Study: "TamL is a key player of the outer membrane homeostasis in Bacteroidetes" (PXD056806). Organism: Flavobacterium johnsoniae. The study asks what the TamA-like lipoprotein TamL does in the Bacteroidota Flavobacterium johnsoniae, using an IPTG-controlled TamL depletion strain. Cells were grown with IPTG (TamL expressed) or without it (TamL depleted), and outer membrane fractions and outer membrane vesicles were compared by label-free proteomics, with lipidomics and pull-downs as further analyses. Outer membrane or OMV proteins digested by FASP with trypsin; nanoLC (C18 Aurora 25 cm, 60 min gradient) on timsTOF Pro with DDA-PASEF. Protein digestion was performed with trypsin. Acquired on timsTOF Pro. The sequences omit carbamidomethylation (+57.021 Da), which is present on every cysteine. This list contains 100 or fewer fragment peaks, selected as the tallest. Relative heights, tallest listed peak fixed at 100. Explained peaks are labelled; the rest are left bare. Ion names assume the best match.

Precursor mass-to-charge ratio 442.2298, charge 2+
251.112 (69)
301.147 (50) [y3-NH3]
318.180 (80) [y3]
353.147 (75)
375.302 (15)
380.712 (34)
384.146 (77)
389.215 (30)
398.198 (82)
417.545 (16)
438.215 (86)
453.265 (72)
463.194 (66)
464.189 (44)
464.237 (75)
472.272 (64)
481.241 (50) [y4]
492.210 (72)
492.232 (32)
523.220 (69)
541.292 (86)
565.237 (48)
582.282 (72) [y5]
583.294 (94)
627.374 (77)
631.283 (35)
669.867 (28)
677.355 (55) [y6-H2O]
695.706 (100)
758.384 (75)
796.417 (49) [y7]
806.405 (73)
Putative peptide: STLTYNGK [0.99]
PTMs: none; Formula: C38H62N10O14; Monoisotopic mass: 882.4447 Da; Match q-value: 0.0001; Species: Flavobacterium johnsoniae; Neutral mass: 882.445 Da; Order not fixed by the main ion series: T2-L3, N6-K8